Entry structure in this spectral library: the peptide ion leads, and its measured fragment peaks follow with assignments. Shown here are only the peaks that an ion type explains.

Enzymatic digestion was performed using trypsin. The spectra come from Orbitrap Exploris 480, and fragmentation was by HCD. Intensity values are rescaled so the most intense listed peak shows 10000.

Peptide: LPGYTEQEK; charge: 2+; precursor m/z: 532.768
102.055 | 785 [E immonium]
129.103 | 2885 [y1-H2O+]
130.087 | 717 [y1-NH3+]
136.076 | 954 [Y immonium]
147.114 | 911 [y1+]
183.151 | 853 [a2+]
211.145 | 585 [b2+]
476.227 | 10000 [y8++]
514.265 | 1085 [b5-H2O+]
515.255 | 1053 [y4-H2O+]
634.312 | 2145 [y5+]
797.372 | 968 [y6+]
854.397 | 4615 [y7+]
951.456 | 2552 [y8+]
Confidence: 0.98

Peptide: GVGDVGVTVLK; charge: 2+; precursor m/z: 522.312
129.103 | 10000 [a2+]
130.087 | 298 [y1-NH3+]
147.114 | 590 [y1+]
157.098 | 2871 [b2+]
173.057 | 114 [int GD]
185.166 | 270 [int VL-CO]
201.125 | 210 [int VT]
213.161 | 148 [int VL]
214.120 | 437 [b3+]
240.137 | 206 [int GVT-H2O]
258.147 | 215 [int GVT]
260.197 | 732 [y2+]
272.126 | 287 [int VGD]
311.137 | 179 [b4-H2O+]
329.148 | 979 [b4+]
359.268 | 439 [y3+]
400.221 | 412 [a5+]
410.210 | 125 [b5-H2O+]
428.217 | 459 [b5+]
460.314 | 1047 [y4+]
513.303 | 701 [p-H2O++]
559.387 | 333 [y5+]
616.406 | 3428 [y6+]
667.342 | 115 [b8-H2O+]
715.475 | 1899 [y7+]
830.507 | 803 [y8+]
869.513 | 236 [y9-H2O+]
887.524 | 5957 [y9+]
Confidence: 0.99

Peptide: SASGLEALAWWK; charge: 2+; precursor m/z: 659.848
129.103 | 1918 [y1-H2O+]
130.087 | 1711 [y1-NH3+]
131.082 | 7681 [a2+]
147.114 | 2598 [y1+]
159.078 | 6875 [b2+]
159.092 | 1887 [W immonium]
171.115 | 1375 [int GL]
246.110 | 1819 [b3+]
285.121 | 3909 [b4-H2O+]
303.132 | 1334 [b4+]
333.193 | 5669 [y2+]
387.190 | 1755 [int SGLE]
519.273 | 3750 [y3+]
590.310 | 6724 [y4+]
703.397 | 3145 [y5+]
774.433 | 7251 [y6+]
885.475 | 1658 [y7-H2O+]
903.478 | 10000 [y7+]
1016.560 | 2559 [y8+]
1073.582 | 4351 [y9+]
1160.613 | 3789 [y10+]
Confidence: 0.99

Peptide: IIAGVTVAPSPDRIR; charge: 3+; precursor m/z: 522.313
175.120 | 1729 [y1+]
199.182 | 9028 [a2+]
227.177 | 2360 [b2+]
288.206 | 1107 [y2+]
456.257 | 598 [y8++]
505.794 | 581 [y9++]
556.321 | 4800 [y10++]
605.847 | 578 [y11++]
634.357 | 2277 [y12++]
669.881 | 10000 [y13++]
726.424 | 1445 [y14++]
823.454 | 837 [y7-NH3+]
840.475 | 778 [y7+]
Confidence: 0.99